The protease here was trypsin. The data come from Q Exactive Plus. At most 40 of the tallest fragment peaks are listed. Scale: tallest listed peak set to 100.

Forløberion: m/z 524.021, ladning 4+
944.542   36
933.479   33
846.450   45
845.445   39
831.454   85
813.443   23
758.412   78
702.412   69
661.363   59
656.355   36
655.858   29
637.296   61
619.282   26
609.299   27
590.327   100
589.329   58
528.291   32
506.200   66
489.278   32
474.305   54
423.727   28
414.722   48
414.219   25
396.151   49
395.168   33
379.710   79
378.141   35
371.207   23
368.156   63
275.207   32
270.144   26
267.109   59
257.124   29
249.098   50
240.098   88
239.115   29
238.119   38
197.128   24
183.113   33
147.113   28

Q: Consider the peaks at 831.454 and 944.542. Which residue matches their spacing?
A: The observed gap, 113.088, agrees with the residue mass of leucine or isoleucine (L/I), 113.084.

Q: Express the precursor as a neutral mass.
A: The expression (m/z − 1.00728) × 4 evaluates to 2092.055 Da.

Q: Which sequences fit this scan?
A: EHEQLQQQQIELDAQKK
ID confidence: 99%

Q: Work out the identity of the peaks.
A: 147.113 = y1 +K; 275.207 = y2 +K; 474.305 = y4 +AQ; 589.329 = y5 +D; 702.412 = y6 +L; 831.454 = y7 +E; 944.542 = y8 +I; 267.109 = b2 +EH; 396.151 = b3 +E; 637.296 = b5 +QL; 813.443 = y7-18; 528.291 = y9-17(2+); 655.858 = y11-18(2+); 656.355 = y11-17(2+); 249.098 = b2-18; 378.141 = b3-18; 506.200 = b4-18; 619.282 = b5-18; 239.115 = a2; 368.156 = a3; 609.299 = a5; 257.124 = int QQ; 395.168 = int HEQ

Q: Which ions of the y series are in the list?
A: y1, y2, y4, y5, y6, y7 and y8.